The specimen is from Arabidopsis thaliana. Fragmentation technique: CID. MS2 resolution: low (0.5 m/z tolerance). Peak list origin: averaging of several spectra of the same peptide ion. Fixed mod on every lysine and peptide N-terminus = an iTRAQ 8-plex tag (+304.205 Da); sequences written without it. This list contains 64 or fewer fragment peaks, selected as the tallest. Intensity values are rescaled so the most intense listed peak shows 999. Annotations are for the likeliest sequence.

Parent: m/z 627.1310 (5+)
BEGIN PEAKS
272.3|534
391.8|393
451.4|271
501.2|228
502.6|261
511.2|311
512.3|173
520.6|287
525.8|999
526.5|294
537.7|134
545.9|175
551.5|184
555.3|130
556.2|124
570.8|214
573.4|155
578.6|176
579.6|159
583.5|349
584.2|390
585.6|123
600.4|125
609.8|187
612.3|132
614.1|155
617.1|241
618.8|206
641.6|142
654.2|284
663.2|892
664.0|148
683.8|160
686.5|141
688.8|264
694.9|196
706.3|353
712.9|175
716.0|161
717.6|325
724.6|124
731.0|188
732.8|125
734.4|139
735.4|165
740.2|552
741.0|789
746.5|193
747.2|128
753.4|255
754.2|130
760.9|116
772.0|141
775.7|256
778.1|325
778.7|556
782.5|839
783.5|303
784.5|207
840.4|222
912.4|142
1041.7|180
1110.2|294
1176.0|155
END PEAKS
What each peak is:
ion	m/z
y2 +PR	272.3
y4 +ND	501.2
y7 +PAL	782.5
y7++	391.8
y10++ +YSL	573.4
y13++ +GNY	740.2
y19++	1041.7
b4++	525.8
b9++	753.4
b12++ +FGN	912.4
b16++	1176.0
b3-H2O	600.4
b15-H2O++	1110.2
y7 isotope	783.5
Assignment: ALEKPDGGEFGNYYSLPALNDPR
How sure: 0.99
Modifications: only the fixed ones
Molecular formula: C127[13C]14H215N35[15N]2O43
Theoretical neutral mass: 3130.6185 Da
Share of listed intensity explained: 31%
Cleavages seen: 8 of 22
Protein match: Aconitate hydratase 1 (ACO1, Q42560)
Location: 13-35
Organism: Arabidopsis thaliana